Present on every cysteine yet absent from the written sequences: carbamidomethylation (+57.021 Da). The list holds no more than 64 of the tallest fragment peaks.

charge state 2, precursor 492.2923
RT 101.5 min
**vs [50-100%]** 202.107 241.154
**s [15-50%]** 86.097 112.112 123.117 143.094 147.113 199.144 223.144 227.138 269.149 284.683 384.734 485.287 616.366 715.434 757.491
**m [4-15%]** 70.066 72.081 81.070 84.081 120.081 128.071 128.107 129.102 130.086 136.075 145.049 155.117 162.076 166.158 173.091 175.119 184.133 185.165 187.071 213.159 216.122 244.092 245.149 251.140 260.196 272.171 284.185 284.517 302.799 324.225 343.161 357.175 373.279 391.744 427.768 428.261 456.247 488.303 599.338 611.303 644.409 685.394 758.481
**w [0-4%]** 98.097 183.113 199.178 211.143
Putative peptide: (+26)-ELVQDLLK
Est. probability: 80%
Peak labels:
- immonium V, 72.081
- immonium K-NH3, 84.081
- immonium L/I, 86.097
- a1, 128.071
- y1-H2O, 129.102
- y1-NH3, 130.086
- y1, 147.113
- a2, 241.154
- b2-H2O, 251.140
- y2, 260.196
- b2, 269.149
- int. VQD, 343.161
- int. QDL, 357.175
- y3, 373.279
- int. LVQD, 456.247
- y4, 488.303
- y5-NH3, 599.338
- b5, 611.303
- y5, 616.366
- y6, 715.434

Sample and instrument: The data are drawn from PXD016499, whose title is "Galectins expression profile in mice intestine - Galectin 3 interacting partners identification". The biological source of the sample is Mus musculus. Sample details: strain: C57BL/6; material: jejunum enterocytes. The enzyme used for digestion was trypsin. The spectra were recorded with HCD fragmentation.